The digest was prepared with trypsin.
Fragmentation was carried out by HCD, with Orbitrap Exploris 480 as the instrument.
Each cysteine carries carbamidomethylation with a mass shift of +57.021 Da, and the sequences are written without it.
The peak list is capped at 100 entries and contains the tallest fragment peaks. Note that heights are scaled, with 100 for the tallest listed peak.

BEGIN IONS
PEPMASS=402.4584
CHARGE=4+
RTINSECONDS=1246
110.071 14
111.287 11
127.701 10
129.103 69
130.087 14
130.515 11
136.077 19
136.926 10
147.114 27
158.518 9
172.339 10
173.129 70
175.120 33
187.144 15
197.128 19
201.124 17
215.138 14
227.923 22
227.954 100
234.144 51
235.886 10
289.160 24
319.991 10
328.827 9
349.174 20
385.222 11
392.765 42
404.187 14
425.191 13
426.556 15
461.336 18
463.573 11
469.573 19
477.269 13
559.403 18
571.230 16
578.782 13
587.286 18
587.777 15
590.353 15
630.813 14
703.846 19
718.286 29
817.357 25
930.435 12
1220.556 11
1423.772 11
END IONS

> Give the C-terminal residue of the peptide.
K = lysine.

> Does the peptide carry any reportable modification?
No reportable modification.

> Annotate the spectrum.
y1 = 147.114, y2 = 234.144, y3 = 349.174, y4 = 477.269, y5 = 590.353, y11+++ = 426.556, y12++ = 703.846, y12+++ = 469.573, b2 = 201.124, y1-H2O = 129.103, y1-NH3 = 130.087, y11-NH3++ = 630.813, a2 = 173.129

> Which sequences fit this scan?
TVEMRDGEVIKDSK
Reliability: firm

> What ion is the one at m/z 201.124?
m/z 201.124 is labelled b2, which refers to the first 2 residues (TV), charge 1+.

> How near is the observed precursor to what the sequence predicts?
The deviation from the calculated m/z of 402.4581 is +0.8 ppm.